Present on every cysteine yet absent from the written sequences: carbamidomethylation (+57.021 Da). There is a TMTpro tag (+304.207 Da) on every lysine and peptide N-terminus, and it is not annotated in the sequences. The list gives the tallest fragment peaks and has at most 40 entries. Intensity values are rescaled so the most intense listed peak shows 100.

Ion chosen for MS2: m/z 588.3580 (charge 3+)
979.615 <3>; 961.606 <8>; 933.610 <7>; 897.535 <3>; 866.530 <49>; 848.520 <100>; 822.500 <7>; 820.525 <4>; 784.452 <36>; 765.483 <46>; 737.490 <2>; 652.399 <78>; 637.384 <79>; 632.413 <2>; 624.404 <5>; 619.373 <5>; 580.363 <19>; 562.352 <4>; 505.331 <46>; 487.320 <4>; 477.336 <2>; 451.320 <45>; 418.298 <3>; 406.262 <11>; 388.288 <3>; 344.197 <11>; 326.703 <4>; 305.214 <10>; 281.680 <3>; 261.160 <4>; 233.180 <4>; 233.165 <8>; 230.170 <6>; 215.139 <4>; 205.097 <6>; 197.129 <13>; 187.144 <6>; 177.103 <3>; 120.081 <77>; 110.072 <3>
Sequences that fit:
1. TVFLTLFGEK | 99%
PTMs: only the fixed ones | Molecular formula: C72[13C]14H137N13[15N]4O21 | Precursor mass error: -0.2 ppm | Share of listed intensity explained: 92% | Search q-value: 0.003 | Organism: Python bivittatus | Measured neutral mass: 1762.052 Da | Cleavage: one end was not made by the enzyme | Order not shown by the fragments: none
Ions assigned:
m/z 120.081: Imm-F
m/z 177.103: FG-28 internal
m/z 187.144: LT-28 internal
m/z 197.129: LT-18 internal
m/z 205.097: FG internal
m/z 215.139: LT internal
m/z 233.165: FL-28 internal
m/z 261.160: FL internal
m/z 281.680: y(2)-18^2
m/z 305.214: whole tag
m/z 406.262: b(1)
m/z 451.320: y(1)
m/z 477.336: a(2)
m/z 487.320: b(2)-18
m/z 505.331: b(2)
m/z 562.352: y(2)-18
m/z 580.363: y(2)
m/z 619.373: y(3)-18
m/z 624.404: a(3)
m/z 637.384: y(3)
m/z 652.399: b(3)
m/z 737.490: a(4)
m/z 765.483: b(4)
m/z 784.452: y(4)
m/z 848.520: b(5)-18
m/z 866.530: b(5)
m/z 897.535: y(5)
m/z 961.606: b(6)-18
m/z 979.615: b(6)

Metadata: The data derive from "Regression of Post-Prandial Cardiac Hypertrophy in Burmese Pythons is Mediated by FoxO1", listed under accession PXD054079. Species of origin: Python bivittatus. Experimental condition: material: heart ventricle tissue; mixed: pooled feeding timepoints (TMT multiplex). The enzyme used for digestion was trypsin. The mass spectrometer used for acquisition was Q Exactive HF-X. Multiply charged fragments may be listed at their singly charged m/z, since the data were charge-deconvoluted.